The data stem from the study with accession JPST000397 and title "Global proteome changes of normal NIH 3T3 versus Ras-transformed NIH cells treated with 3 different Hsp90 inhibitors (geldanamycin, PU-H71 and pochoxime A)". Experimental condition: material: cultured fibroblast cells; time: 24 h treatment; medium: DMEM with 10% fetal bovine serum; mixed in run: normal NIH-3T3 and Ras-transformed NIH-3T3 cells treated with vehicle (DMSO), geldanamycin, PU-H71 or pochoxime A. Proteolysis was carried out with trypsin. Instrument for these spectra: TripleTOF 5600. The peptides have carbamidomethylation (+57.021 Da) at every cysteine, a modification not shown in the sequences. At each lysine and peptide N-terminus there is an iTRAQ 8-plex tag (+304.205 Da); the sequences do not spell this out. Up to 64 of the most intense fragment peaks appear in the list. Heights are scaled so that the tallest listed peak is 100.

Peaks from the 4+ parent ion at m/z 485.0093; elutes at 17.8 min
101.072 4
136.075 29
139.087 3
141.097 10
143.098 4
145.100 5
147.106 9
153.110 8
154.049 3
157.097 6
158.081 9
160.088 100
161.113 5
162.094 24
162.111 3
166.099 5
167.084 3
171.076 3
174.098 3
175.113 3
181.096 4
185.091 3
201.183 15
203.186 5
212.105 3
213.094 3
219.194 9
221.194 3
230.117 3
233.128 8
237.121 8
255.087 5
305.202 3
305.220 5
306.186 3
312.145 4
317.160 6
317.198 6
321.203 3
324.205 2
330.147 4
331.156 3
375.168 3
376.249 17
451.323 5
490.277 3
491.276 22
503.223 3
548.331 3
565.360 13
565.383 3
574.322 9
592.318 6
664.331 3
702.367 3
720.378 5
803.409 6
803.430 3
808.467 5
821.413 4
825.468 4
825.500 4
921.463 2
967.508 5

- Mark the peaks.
  y1+ +K	451.323
y2+ +N	565.360
y4+ +PY	825.468
b1+ +A	376.249
b2+ +D	491.276
b3+ +T	592.318
b4+ +Q	720.378
y2-NH3+	548.331
y4-NH3+	808.467
b3-H2O+	574.322
b4-H2O+	702.367
b5-H2O+	803.430
internal-PYN	375.168
internal-QPYN	503.223
imm Q	101.072
imm Y	136.075

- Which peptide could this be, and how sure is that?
  - ADTQTYQPYNK (99%)

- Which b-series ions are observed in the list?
  b1, b2, b3 and b4.

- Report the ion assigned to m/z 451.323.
  m/z 451.323 is identified as y1+, representing the last residue (K), charge 1+.

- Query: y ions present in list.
  y1, y2 and y4.